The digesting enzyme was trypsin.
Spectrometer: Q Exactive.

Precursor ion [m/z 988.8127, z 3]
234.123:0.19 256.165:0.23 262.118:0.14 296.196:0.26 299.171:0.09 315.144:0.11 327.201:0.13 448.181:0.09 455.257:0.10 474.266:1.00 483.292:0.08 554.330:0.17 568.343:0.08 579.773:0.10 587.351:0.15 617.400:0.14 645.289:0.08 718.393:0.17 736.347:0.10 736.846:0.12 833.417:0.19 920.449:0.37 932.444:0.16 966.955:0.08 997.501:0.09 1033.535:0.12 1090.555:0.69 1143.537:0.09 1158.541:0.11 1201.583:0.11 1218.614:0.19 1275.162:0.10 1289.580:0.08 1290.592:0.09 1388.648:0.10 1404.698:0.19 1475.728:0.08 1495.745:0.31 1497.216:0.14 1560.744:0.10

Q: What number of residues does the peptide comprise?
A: Length: 26 residues.

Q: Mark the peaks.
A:
- 474.266: y_4
- 587.351: y_5 +L
- 718.393: y_6 +M
- 833.417: y_7 +D
- 920.449: y_8 +S
- 1033.535: y_9 +L
- 1090.555: y_10 +G
- 1218.614: y_11 +Q
- 1404.698: y_12 +W
- 1475.728: y_13 +A
- 262.118: b_2 +NF
- 448.181: b_4 +AD
- 932.444: b_8
- 1158.541: b_10 +PE
- 579.773: b_10(2+)
- 1289.580: b_11 +M
- 645.289: b_11(2+)
- 1388.648: b_12 +V
- 1560.744: b_14 +TA
- 1201.583: y_11-NH3
- 315.144: b_3-H2O
- 736.347: b_13-H2O(2+)
- 736.846: b_13-NH3(2+)
- 234.123: a_2
- 299.171: QGL internal
- 1290.592: b_11+i

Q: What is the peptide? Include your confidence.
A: NFADLEKNPEMVTAWQGLSDMLPTTR
Certainty: secure

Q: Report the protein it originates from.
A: Regulatory-associated protein of mTOR (RPTOR, Q8N122, Homo sapiens), residues 1098 to 1123 (not unique: other genes encoding it, 1).

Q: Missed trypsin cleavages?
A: Uncut after K7; total 1.

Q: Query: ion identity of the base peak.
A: Ion y_4 is the peak at m/z 474.266: the last 4 residues (PTTR), charge 1+.